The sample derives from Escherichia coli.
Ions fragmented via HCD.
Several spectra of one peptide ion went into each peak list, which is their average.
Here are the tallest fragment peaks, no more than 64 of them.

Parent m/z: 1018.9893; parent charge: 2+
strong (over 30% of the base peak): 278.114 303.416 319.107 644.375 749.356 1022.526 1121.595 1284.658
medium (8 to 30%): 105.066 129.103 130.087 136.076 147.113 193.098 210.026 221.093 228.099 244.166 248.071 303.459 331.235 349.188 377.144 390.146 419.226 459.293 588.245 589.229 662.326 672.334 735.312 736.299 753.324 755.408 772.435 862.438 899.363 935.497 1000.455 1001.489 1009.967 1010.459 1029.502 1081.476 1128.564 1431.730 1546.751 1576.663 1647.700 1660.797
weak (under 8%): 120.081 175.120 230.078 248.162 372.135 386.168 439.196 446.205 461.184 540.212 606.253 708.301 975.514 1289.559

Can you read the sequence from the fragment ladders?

With m/z 1018.9893 and charge 2+, the precursor has a neutral mass of 2035.964 Da.

Series: y; read from: C-terminus; start: water plus a proton (19.018):
y1 147.113: +128.095 = K
y3 331.235: +184.122 = a gap that fits A + L/I (order open)
y4 459.293: +128.058 = Q
y6 644.375: +185.082 = a gap that fits A + N, or G + Q (order open)
y7 772.435: +128.060 = Q
y8 935.497: +163.062 = Y
y9 1022.526: +87.029 = S
y10 1121.595: +99.069 = V
y11 1284.658: +163.063 = Y
y12 1431.730: +147.072 = F
y13 1546.751: +115.021 = D
y14 1660.797: +114.046 = N
Intact peptide (MH+) less the final y ion: 376.17 = an unread stretch

b series, N-terminal end first, starting from the mass of a proton (1.007):
b2 221.093: +220.086 = a gap that fits G + Y (order open)
b3 278.114: +57.021 = G
b(n) 606.253: +328.139 = an unread stretch
b(n) 753.324: +147.071 = F

Given the precursor mass, the b ion at 278.114 and the y ion at 1660.797 break bonds that are 99.07 apart: V

Putting the steps together: (220.086 Da)GVNDFYVSYQ(185.082 Da)Q(184.122 Da)K. This is not a full sequence.

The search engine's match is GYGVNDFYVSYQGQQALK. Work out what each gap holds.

220.086: GY, 220.085 by calculation
185.082: GQ, 185.080 by calculation
184.122: AL, 184.121 by calculation
The whole peptide comes to 2035.964 Da, against 2035.964 measured.

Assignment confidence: 0.99
Ions assigned:
- Imm-F, 120.081
- y1-H2O, 129.103
- y1-NH3, 130.087
- Imm-Y, 136.076
- y1, 147.113
- a2, 193.098
- b2, 221.093
- internal ND, 230.078
- b3, 278.114
- y3, 331.235
- internal NDF, 377.144
- internal GVND, 386.168
- y4, 459.293
- internal NDFY, 540.212
- b6-H2O, 588.245
- b6-NH3, 589.229
- b6, 606.253
- y6, 644.375
- b7-H2O, 735.312
- b7-NH3, 736.299
- b7, 753.324
- y7-NH3, 755.408
- y7, 772.435
- b8-NH3, 899.363
- y8, 935.497
- y9, 1022.526
- y10, 1121.595
- y11, 1284.658
- y12, 1431.730
- y13, 1546.751
- y14, 1660.797